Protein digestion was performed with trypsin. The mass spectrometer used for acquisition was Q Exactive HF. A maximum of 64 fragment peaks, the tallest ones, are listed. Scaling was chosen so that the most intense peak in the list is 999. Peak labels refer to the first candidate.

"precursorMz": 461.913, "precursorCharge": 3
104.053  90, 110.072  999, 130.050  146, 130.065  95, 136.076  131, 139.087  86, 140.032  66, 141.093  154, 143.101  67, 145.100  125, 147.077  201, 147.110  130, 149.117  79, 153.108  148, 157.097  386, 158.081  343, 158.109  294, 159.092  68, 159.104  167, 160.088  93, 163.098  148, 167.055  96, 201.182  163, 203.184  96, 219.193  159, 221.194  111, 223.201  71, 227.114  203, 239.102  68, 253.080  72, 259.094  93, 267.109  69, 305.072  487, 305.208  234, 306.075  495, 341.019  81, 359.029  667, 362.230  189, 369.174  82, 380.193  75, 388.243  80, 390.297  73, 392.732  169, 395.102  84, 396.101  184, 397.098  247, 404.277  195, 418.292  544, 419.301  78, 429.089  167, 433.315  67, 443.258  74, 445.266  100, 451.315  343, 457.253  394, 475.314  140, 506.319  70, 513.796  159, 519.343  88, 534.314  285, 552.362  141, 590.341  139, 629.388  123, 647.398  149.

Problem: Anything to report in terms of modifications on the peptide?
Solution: Yes. Modification entry: an iTRAQ 8-plex tag on the N-terminus.

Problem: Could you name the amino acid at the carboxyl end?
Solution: Alanine, A.

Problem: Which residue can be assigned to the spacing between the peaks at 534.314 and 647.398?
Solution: The step is 113.084; leucine or isoleucine (L/I) has residue mass 113.084 and matches it.

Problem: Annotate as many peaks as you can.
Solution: 227.114 -> y2; 369.174 -> y6(2+); 362.230 -> b1; 534.314 -> b3; 647.398 -> b4; 392.732 -> b5(2+); 457.253 -> b6(2+); 513.796 -> b7(2+); 445.266 -> b2-H2O; 629.388 -> b4-H2O; 506.319 -> a3; 380.193 -> internal-IHE; 104.053 -> M immonium; 110.072 -> H immonium

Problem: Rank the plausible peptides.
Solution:
#1 [iTRAQ8plex]-GTAIHELMHA, 98%

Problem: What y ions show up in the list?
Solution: y2 and y6.

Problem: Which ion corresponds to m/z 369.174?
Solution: The peak at m/z 369.174 is the ion y6(2+), which here means the last 6 residues (HELMHA), charge 2+.

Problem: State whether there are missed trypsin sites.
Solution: No missed cleavages.